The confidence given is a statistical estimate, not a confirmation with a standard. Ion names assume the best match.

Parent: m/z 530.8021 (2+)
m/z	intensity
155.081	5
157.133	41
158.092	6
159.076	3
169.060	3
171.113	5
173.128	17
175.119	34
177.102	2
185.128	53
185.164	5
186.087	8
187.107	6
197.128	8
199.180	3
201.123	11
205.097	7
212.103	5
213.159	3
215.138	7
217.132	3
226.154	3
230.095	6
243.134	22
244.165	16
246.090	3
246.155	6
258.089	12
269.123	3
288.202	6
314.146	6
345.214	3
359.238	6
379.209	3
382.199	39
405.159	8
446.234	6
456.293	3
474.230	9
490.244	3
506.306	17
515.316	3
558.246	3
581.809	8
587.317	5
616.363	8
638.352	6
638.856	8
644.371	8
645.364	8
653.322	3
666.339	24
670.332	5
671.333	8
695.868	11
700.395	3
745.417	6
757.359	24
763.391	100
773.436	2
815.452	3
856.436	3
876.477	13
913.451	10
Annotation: 175.12 = y1 +R, 246.16 = y2 +A, 359.24 = y3 +I, 506.31 = y4 +F, 666.34 = y5 +C(cam), 763.39 = y6 +P, 382.20 = y6^2, 876.48 = y7 +L, 185.13 = b2 +AL, 815.45 = b7, 158.09 = y1-NH3, 157.13 = a2, 230.10 = int PC(cam)-CO, 258.09 = int PC(cam), 405.16 = int PC(cam)F
Likeliest peptide: ALLPC(cam)FIAR, confident, 99%
Backbone bonds with an ion: 7 of 8; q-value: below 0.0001; Protein: Transcriptional regulator, LysR family (SPO2098, Q5LRM7); Position in protein: 221-229; Organism: Ruegeria pomeroyi; Neutral mass: 1059.590 Da; Residues the ladder does not order: A1-L2

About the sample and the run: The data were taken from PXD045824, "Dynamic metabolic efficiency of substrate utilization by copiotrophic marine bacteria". The study covers Alteromonas macleodii and Ruegeria pomeroyi DSS-3. Sample conditions: strain: DSS-3; material: cells; medium: acetate. Digestion was done with trypsin. Acquired on Orbitrap Fusion.